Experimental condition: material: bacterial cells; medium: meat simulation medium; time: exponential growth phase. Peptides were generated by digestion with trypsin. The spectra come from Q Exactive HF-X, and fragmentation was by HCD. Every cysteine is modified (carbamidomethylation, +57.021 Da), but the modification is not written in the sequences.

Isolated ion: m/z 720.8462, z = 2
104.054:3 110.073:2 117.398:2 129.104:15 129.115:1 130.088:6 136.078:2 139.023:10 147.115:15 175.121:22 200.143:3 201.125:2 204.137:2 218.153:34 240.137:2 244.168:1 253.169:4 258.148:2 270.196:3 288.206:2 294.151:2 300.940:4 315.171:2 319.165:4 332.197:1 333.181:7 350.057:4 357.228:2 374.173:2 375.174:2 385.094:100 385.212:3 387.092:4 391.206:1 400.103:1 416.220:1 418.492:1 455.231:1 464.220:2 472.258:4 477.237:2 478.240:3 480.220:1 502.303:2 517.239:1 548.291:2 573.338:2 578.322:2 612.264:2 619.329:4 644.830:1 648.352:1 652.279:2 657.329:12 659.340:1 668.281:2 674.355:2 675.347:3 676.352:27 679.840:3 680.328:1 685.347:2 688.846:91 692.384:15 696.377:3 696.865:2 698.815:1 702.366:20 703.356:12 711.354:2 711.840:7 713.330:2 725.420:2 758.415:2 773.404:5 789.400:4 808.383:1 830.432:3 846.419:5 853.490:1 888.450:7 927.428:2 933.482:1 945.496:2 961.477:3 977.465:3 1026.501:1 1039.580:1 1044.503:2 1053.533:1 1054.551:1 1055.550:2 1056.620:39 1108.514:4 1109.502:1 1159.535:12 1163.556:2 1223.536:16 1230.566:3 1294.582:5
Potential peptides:
* LRDM(ox)TGVGMMDAK, probability 0.80
* LRDMTGVGM(ox)MDAK, probability 0.10
* LRDMTGVGMM(ox)DAK, probability 0.05
The doubt is over which residue is modified.
Neutral mass: 1439.678 Da
Peaks accounted for under the best match: {"imm M": 104.054, "y1-18": 129.104, "imm R": 129.115, "y1-17": 130.088, "y1": 147.115, "y2-18": 200.143, "y2-17": 201.125, "y2": 218.153, "int TGV-18": 240.137, "b2-17": 253.169, "int TGV": 258.148, "b2": 270.196, "y3-18": 315.171, "y3": 333.181, "a3": 357.228, "b3": 385.212, "y4": 464.220, "b9-18^2+": 480.220, "b11^2+": 612.264, "y6": 652.279, "p-64^2+": 688.846, "p-18^2+": 711.840, "b7": 789.400, "y8": 808.383, "b8": 846.419, "b9": 977.465, "b10-64": 1044.503, "b10": 1108.514, "b11-64": 1159.535, "b11": 1223.536, "b12-64": 1230.566, "b12": 1294.582}